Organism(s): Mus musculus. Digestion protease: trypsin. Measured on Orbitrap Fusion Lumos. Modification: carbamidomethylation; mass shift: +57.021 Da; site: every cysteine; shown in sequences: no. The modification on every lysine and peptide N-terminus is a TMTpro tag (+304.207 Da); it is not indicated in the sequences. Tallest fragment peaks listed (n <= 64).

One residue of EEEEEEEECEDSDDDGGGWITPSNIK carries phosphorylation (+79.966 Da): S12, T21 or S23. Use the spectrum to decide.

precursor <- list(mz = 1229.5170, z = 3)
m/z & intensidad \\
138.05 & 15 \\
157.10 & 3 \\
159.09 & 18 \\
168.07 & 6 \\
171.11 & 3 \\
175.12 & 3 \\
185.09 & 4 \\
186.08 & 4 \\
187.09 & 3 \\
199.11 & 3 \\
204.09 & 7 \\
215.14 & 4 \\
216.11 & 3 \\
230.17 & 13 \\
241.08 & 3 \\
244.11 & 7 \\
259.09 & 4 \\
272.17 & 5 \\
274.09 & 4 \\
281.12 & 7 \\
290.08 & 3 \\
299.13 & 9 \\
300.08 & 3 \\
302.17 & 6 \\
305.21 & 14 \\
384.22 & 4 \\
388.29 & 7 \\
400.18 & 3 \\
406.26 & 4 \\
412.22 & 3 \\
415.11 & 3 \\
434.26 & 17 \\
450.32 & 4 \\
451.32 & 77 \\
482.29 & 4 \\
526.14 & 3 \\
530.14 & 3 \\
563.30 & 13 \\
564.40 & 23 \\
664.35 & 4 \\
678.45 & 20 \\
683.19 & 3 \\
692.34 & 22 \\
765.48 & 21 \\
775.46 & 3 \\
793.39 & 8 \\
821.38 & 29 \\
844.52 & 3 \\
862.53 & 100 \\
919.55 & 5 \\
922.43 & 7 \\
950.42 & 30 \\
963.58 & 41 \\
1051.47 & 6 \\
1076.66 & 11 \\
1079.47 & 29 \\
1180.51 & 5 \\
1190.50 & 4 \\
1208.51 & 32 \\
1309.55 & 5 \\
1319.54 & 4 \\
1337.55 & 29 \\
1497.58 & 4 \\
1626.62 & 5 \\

When tested against y6++ at 482.29, y6 at 963.58 and y7 at 1076.66, the placement at S12 holds and the placement at T21 does not. Judged by y4 at 765.48, y5 at 862.53 and y6 at 963.58, the fit is to S12 and not to S23. The residue carrying it is S12: EEEEEEEECEDS[Phospho]DDDGGGWITPSNIK.

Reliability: 99%
Fragment ions: {"862.53": "y5", "451.32": "y1", "963.58": "y6", "1208.51": "b7", "950.42": "b5", "1079.47": "b6", "821.38": "b4", "1337.55": "b8", "564.40": "y2", "692.34": "b3", "765.48": "y4", "678.45": "y3", "159.09": "imm(W)", "434.26": "b1", "305.21": "whole tag", "563.30": "b2", "1076.66": "y7", "299.13": "int. PSN", "793.39": "a4", "244.11": "int. GW", "922.43": "a5", "281.12": "int. PSN-H2O", "1051.47": "a6", "1626.62": "b10", "1309.55": "a8", "1180.51": "a7", "406.26": "a1", "185.09": "int. PS", "1497.58": "b9", "664.35": "a3", "482.29": "y6++", "1319.54": "b8-H2O", "259.09": "int. EE", "215.14": "int. IT", "1190.50": "b7-H2O", "400.18": "int. TPSN", "844.52": "y5-H2O", "290.08": "int. EC", "412.22": "int. PSNI", "216.11": "int. GW-CO", "157.10": "int. PS-CO", "171.11": "int. TP-CO", "241.08": "int. EE-H2O", "199.11": "int. TP"}